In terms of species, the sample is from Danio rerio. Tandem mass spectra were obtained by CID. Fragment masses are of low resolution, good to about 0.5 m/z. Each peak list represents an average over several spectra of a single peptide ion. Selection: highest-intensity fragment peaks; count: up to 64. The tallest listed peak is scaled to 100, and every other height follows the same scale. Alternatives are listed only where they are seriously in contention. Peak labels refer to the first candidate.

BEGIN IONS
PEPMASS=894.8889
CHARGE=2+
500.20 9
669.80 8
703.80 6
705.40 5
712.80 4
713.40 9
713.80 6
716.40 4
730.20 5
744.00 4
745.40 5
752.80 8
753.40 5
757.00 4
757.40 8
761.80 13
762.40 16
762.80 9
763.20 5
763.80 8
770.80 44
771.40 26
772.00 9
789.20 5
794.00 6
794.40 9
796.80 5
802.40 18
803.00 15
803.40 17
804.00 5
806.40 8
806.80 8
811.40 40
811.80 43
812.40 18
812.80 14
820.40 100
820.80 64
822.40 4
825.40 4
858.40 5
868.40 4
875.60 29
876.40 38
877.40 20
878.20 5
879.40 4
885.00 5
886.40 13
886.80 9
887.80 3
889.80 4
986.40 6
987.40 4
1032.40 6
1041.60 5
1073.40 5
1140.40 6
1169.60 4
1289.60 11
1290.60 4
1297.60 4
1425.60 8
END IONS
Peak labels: 757.40 y6+, 986.40 y8+, 1073.40 y9+, 1289.60 y11+, 500.20 b5+, 716.40 b7+, 1032.40 b10+, 1169.60 b11+, 1297.60 b12+, 1425.60 b13+, 713.40 b13++, 770.80 b14++, 820.40 b15++, 868.40 y7-NH3+, 987.40 y8+ M+1, 1290.60 y11+ M+1
Rank 1: DGEVVSESTQHQQDVM
Conf.: high
Modified residues: none | Chemical formula: C71H113N21O31S | Calculated monoisotopic mass: 1787.7632 Da | Intensity explained: 29% | Order taken from the database: D1-V5, S6-E7, T9-Q10